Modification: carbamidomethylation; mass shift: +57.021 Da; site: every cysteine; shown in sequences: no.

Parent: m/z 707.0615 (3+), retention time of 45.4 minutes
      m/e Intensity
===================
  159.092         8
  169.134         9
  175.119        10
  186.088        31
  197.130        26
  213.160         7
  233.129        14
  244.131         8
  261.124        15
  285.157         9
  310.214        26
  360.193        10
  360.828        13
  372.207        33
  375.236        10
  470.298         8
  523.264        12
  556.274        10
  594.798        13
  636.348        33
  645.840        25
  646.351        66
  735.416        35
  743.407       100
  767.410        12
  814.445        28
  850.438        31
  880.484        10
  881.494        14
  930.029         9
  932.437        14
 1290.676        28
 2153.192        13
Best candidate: YPVIIKDPTNKDVISNFR
Chance of being right: 0.99
Modifications: none; Molecular formula: C97H155N25O28; Theoretical neutral mass: 2118.1473 Da; Matched intensity: 42%; Backbone bonds with an ion: 9 of 17; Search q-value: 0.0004; From protein: NADH-ubiquinone oxidoreductase 21kDa subunit N-terminal domain-containing protein (DDB_G0270438, Q55BM7); Position in protein: 19-36; Order taken from the database: Y1-P2, K6-D7, P8-K11, S15-F17
Fragment ions:
  175.119 y1
  233.129 a2
  261.124 b2
  310.214 int PVI
  360.193 b3
  470.298 int IIKD
  523.264 y4
  556.274 int PTNKD
  636.348 y5
  645.840 y11^2+
  735.416 y6
  767.410 y13^2+
  850.438 y7
  880.484 y15^2+
  930.029 y16^2+
  1290.676 y11

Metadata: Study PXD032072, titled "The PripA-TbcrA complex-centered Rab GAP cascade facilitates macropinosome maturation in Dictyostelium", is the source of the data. This sample is of Dictyostelium discoideum origin. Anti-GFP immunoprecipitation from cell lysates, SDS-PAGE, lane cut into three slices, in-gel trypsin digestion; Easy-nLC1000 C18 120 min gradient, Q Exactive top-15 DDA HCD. The proteins underwent trypsin digestion. The measurements used Q Exactive as the mass spectrometer and HCD for fragmentation.